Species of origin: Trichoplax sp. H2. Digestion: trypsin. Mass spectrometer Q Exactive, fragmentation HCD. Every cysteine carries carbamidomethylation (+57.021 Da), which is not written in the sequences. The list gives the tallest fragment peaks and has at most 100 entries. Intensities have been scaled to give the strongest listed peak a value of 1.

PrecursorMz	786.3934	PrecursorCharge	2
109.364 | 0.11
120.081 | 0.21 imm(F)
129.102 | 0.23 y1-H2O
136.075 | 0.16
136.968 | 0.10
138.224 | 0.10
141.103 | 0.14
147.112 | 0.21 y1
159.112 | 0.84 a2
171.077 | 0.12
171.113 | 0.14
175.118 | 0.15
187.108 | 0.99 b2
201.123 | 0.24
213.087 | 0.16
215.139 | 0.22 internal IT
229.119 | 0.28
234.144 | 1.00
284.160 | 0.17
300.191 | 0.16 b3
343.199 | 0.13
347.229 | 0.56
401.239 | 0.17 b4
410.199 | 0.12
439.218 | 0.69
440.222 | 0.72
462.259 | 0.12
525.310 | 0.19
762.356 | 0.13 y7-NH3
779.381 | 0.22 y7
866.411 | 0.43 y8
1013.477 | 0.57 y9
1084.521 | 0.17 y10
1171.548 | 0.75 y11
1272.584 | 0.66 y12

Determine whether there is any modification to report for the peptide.
No, none to report.

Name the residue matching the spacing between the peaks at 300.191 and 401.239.
For a gap of 101.048, the match is threonine (T), with residue mass 101.048.

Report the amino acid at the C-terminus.
Residue: lysine (K).

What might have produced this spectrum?
SVITSAFSSSSEEIK
Posterior probability: 0.99

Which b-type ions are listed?
b2, b3 and b4.

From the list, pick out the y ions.
y1, y7, y8, y9, y10, y11 and y12.

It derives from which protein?
TATA-binding protein interacting (TIP20) domain-containing protein (TRIADDRAFT_51005, B3SA82, Trichoplax adhaerens), residues 843 to 857.

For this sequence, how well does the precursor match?
The mass error is -0.2 ppm, as the calculated m/z is 786.3936.